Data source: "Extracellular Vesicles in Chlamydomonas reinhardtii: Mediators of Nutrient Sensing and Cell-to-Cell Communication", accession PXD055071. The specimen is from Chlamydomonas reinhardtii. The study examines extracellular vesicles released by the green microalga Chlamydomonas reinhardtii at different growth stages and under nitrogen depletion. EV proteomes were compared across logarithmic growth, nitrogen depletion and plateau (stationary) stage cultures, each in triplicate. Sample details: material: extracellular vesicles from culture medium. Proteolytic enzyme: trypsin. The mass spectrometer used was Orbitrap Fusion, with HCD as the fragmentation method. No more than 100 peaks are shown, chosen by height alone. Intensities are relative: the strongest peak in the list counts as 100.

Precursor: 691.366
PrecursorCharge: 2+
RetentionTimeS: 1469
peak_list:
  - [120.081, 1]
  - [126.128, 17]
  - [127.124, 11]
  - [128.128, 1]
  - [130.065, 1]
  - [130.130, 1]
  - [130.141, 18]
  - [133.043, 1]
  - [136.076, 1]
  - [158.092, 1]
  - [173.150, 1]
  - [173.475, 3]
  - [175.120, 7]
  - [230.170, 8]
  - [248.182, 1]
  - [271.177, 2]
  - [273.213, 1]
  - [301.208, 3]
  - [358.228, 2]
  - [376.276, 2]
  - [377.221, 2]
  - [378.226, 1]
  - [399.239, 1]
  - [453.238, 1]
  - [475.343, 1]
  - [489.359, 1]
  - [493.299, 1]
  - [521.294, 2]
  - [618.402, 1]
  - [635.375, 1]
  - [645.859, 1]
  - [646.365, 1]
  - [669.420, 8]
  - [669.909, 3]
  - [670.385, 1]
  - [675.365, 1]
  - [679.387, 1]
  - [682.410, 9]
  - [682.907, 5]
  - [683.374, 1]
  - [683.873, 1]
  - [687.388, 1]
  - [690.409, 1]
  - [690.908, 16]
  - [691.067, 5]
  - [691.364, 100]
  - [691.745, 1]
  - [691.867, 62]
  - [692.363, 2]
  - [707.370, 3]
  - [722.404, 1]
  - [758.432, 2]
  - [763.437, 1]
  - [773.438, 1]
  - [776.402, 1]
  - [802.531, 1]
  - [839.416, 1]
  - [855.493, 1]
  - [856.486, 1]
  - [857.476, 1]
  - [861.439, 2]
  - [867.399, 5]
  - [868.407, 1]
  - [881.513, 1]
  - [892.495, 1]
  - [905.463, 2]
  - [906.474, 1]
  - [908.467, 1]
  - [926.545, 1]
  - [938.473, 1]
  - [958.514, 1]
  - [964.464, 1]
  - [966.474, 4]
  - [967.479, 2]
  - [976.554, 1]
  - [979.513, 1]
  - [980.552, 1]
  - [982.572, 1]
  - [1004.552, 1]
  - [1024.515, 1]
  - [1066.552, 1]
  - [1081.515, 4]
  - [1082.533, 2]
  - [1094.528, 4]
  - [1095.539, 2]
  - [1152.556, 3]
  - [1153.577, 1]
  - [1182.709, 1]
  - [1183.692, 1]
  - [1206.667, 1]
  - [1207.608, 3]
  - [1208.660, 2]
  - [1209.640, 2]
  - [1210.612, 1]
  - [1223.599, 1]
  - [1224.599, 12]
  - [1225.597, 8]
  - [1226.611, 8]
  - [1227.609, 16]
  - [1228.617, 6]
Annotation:
126.128  tag reporter
127.124  tag reporter
128.128  tag reporter
130.130  tag reporter
130.141  tag reporter
133.043  C(cam) immonium
136.076  Y immonium
158.092  y1-NH3
175.120  y1
230.170  intact tag
271.177  y2-NH3
273.213  a1
301.208  b1
358.228  b2
399.239  y3-NH3
493.299  a3
521.294  b3
675.365  y5
691.364  p 2+
691.867  p 2+ M+1
692.363  p 2+ M+2
707.370  b4
861.439  y6
867.399  b5
868.407  b5 M+1
938.473  a6
966.474  b6
967.479  b6 M+1
1024.515  y7
1081.515  y8
1094.528  b7
1095.539  b7 M+1
1207.608  b8
Assignment: (+229.16)-AGYWC(+57.02)VQLR [very high, 99%]
Modifications: a TMT 6/10/11-plex tag on the N-terminus and carbamidomethylation on C5
Molecular formula: C60[13C]4H97N16[15N]O15S
Protein match: Pherophorin domain-containing protein (CHLRE_12g506750v5, A0A2K3D2V8)
Species: Chlamydomonas reinhardtii
Neutral mass: 1380.717 Da
Order taken from the database: none